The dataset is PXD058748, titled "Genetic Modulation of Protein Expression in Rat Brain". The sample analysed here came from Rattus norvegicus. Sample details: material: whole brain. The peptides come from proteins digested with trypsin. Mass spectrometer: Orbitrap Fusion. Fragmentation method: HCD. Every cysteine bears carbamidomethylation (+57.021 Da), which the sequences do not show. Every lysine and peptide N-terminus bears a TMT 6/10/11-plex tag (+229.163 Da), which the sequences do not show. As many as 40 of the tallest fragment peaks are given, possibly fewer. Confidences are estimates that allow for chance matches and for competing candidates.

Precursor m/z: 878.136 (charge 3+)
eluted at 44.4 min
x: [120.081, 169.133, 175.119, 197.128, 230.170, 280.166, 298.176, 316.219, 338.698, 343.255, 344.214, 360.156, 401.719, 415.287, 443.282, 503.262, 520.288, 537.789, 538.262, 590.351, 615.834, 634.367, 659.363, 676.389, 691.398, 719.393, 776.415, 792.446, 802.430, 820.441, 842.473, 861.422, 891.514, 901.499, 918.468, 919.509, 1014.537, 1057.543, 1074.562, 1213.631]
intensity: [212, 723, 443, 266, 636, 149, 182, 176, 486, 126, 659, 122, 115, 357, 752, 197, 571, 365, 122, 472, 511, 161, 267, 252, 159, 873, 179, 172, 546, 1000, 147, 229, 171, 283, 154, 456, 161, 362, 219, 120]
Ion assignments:
120.081: imm F
169.133: int VP-CO
175.119: y(1)+
197.128: int VP
230.170: cleaved tag
280.166: int TVP-H2O
298.176: int TVP
316.219: a(1)+
338.698: y(5)++
344.214: b(1)+
415.287: a(2)+
443.282: b(2)+
503.262: y(4)-NH3+
520.288: y(4)+
537.789: y(9)++
590.351: b(3)+
615.834: y(11)++
659.363: y(5)-NH3+
676.389: y(5)+
691.398: a(4)+
719.393: b(4)+
792.446: a(5)+
802.430: b(5)-H2O+
820.441: b(5)+
861.422: y(7)-NH3+
891.514: a(6)+
901.499: b(6)-H2O+
919.509: b(6)+
1057.543: y(9)-NH3+
1074.562: y(9)+
1213.631: y(11)-NH3+
Peptide call: NVFETVPVTADGVPVSDRPFTR
Confidence: 0.99
Modifications: only the fixed ones
Monoisotopic mass: 2631.3860 Da
Cleavages seen: 11 of 21
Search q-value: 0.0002
Observed mass: 2631.386 Da
Order not fixed by the main ion series: P7-D11, G12-V13, P14-D17, P19-T21